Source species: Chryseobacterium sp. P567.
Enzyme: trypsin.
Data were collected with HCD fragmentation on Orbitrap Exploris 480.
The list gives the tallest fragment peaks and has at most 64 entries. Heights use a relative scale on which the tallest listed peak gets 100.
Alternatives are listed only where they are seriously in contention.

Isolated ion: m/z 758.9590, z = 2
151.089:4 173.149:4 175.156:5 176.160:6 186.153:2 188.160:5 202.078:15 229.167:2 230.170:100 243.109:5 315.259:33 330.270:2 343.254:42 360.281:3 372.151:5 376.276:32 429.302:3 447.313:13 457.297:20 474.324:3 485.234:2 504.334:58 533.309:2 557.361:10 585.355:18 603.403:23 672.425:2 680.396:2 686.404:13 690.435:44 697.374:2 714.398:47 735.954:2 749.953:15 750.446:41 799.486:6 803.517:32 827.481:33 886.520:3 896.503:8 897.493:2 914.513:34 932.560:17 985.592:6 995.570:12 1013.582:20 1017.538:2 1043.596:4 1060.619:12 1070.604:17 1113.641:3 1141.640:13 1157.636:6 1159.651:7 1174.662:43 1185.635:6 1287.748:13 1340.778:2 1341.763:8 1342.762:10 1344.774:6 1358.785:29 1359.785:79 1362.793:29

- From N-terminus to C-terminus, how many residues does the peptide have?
  10 residues long.

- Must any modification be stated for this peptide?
  Yes, the following: a TMT 6/10/11-plex tag on the N-terminus and a TMT 6/10/11-plex tag on K10.

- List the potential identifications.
  [+229.1629]-INQELSVGAK[+229.1629] (almost certain)

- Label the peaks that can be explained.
  whole tag = 230.170, internal NQ = 243.109, a(1) = 315.259, b(1) = 343.254, internal NQE = 372.151, y(1) = 376.276, a(2) = 429.302, y(2) = 447.313, b(2) = 457.297, internal NQEL = 485.234, y(3) = 504.334, a(3) = 557.361, b(3) = 585.355, y(4) = 603.403, y(5)-H2O = 672.425, a(4) = 686.404, y(5) = 690.435, b(4)-NH3 = 697.374, b(4) = 714.398, parent-H2O^2+ = 749.953, parent-NH3^2+ = 750.446, a(5) = 799.486, y(6) = 803.517, b(5) = 827.481, a(6) = 886.520, b(6)-H2O = 896.503, b(6)-NH3 = 897.493, b(6) = 914.513, y(7) = 932.560, a(7) = 985.592, b(7)-H2O = 995.570, b(7) = 1013.582, y(8)-NH3 = 1043.596, y(8) = 1060.619, b(8) = 1070.604, a(9) = 1113.641, b(9) = 1141.640, y(9)-NH3 = 1157.636, y(9) = 1174.662

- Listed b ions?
  b1, b2, b3, b4, b5, b6, b7, b8 and b9.